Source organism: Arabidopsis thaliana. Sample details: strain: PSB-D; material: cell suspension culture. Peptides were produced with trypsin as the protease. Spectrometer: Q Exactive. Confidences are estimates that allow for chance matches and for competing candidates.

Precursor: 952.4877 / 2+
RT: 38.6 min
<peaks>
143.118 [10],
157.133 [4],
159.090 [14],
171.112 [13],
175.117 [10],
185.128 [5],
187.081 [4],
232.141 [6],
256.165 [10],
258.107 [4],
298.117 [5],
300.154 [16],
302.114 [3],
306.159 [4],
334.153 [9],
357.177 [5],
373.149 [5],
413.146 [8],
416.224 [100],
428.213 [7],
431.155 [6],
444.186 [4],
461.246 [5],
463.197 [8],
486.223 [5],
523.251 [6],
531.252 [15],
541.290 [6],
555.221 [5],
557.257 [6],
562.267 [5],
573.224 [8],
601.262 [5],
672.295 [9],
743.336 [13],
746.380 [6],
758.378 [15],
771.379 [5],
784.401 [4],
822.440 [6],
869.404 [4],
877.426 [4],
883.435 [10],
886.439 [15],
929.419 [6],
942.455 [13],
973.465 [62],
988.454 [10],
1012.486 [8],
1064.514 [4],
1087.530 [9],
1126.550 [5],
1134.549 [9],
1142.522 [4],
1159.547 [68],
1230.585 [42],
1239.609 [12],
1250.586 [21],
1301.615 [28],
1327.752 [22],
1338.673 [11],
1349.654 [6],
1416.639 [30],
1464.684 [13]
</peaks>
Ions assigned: y_1 at 175.117, y_5 at 541.290, y_9 at 988.454, y_10 at 1087.530, y_11 at 1250.586, y_12 at 1349.654, y_13 at 1464.684, b_2 at 185.128, b_3 at 256.165, y_9-NH3(2+) at 486.223, a_2 at 157.133
Rank 1: LAALADVYVNDAFGTAHR - strong, 90%
Modifications: none | Molecular formula: C85H130N24O26 | Backbone bonds with an ion: 9 of 17 | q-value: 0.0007 | Observed mass: 1902.961 Da